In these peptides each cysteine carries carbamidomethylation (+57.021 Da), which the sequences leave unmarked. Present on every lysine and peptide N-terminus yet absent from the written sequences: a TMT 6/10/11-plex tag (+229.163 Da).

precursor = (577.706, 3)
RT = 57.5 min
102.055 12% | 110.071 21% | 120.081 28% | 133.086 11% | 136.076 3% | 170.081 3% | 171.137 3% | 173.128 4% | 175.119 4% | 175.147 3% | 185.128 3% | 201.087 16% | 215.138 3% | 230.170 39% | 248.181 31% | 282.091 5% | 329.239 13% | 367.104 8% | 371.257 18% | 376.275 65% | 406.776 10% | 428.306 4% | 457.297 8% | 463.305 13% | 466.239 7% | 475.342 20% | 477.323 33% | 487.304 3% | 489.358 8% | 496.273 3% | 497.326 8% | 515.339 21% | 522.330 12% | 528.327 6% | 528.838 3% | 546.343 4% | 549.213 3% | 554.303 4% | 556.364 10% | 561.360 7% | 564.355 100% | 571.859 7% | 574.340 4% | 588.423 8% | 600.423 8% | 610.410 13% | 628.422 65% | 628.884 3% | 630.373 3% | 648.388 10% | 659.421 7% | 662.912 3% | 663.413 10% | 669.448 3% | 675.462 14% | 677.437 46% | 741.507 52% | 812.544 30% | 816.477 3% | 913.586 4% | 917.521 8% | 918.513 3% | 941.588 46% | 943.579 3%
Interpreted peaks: 376.275 = y1 +K, 477.323 = y2 +T, 564.355 = y3 +S, 677.437 = y4 +L, 329.239 = b1 +V, 428.306 = b2 +V, 515.339 = b3 +S, 628.422 = b4 +I, 741.507 = b5 +I, 812.544 = b6 +A, 941.588 = b7 +E, 546.343 = y3-H2O, 497.326 = b3-H2O, 610.410 = b4-H2O, 913.586 = a7, 185.128 = int IA, 201.087 = int AE, 102.055 = imm. E, 230.170 = whole tag
Putative IDs:
  VVSIIAELLSTK [0.99]
Molecular formula: C74[13C]8H145N15[15N]2O22; Explained intensity: 61%; Backbone bonds with an ion: 11 of 11; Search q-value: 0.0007; Protein: Unconventional myosin-Id (MYO1D, O94832); Residues: 296-307

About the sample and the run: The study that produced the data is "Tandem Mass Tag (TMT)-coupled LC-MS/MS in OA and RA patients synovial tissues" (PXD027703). The sample was sourced from Homo sapiens. Experimental condition: run type: fraction series; material: synovial tissue; mixed groups: rheumatoid arthritis pools and osteoarthritis pools; extract: high pH reversed-phase peptide fraction. Proteins were cut into peptides with trypsin. Spectra were acquired by HCD fragmentation; the instrument was Q Exactive.